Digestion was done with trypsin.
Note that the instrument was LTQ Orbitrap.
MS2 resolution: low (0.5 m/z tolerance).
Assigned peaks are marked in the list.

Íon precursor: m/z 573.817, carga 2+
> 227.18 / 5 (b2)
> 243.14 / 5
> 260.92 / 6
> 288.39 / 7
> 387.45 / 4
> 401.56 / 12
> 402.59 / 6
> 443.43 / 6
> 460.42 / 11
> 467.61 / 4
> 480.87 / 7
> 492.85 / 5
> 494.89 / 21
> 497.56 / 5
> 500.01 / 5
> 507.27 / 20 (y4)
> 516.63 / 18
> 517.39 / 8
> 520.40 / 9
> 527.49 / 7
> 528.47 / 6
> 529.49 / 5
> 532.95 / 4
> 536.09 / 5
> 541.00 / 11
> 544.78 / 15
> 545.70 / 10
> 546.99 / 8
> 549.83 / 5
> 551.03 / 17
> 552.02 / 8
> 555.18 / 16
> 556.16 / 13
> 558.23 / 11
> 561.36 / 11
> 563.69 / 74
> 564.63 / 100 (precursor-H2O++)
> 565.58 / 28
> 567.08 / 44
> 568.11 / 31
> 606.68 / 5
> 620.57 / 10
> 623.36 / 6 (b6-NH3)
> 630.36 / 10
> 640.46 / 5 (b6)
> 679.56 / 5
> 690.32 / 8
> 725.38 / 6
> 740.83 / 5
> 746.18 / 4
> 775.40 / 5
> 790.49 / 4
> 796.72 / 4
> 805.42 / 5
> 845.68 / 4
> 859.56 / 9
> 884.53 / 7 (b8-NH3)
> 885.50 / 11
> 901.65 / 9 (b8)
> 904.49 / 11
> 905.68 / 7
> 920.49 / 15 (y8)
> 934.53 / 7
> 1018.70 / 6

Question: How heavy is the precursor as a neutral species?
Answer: 1145.619 Da; that is (m/z − 1.00728) times 2.

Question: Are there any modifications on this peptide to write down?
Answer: The answer is no.

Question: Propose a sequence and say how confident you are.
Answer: LLANEVFNAR (98%)

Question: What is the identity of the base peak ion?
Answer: Peak m/z 564.63 -> precursor-H2O++: the whole peptide after loss of water.

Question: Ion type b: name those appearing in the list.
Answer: b2, b6 and b8.